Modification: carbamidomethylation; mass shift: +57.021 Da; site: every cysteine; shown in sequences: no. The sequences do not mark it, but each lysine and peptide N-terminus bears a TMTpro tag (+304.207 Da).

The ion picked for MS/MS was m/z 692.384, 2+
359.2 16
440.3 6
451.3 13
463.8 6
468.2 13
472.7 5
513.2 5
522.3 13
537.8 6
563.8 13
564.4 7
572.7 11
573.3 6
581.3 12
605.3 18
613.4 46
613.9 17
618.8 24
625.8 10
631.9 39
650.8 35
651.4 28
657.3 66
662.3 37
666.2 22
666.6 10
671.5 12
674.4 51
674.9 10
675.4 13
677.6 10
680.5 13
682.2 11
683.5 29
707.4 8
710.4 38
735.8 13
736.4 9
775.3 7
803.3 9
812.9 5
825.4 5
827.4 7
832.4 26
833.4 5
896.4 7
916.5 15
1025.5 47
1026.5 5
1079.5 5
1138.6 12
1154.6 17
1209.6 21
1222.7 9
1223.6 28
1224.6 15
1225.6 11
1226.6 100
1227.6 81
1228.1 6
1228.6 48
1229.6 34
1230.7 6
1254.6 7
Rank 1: YLEWELAR
Chance of being right: 0.99
Modified residues: only the fixed ones
Calculated monoisotopic mass: 1382.7519 Da
Matched intensity: 28%
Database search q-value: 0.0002
Protein: Polymerase nucleotidyl transferase domain-containing protein (KY5_4163, A0A291QBU9)
Protein's organism: Streptomyces formicae
Order not shown by the fragments: none
What each peak is: 359.2 y3; 440.3 a1; 468.2 b1; 564.4 b2-NH3; 581.3 b2; 657.3 y5-NH3; 674.4 y5; 683.5 prec-H2O²⁺; 710.4 b3; 803.3 y6; 896.4 b4; 916.5 y7; 1025.5 b5; 1026.5 b5 iso1; 1138.6 b6; 1209.6 b7

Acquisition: Taxon: Streptomyces formicae. Sample details: material: whole-cell biomass; medium: SFM agar; time: 5 days growth. Digestion was done with trypsin. Spectra were acquired by CID fragmentation; the instrument was Orbitrap Eclipse. The fragment scans are low resolution (about ±0.5 m/z).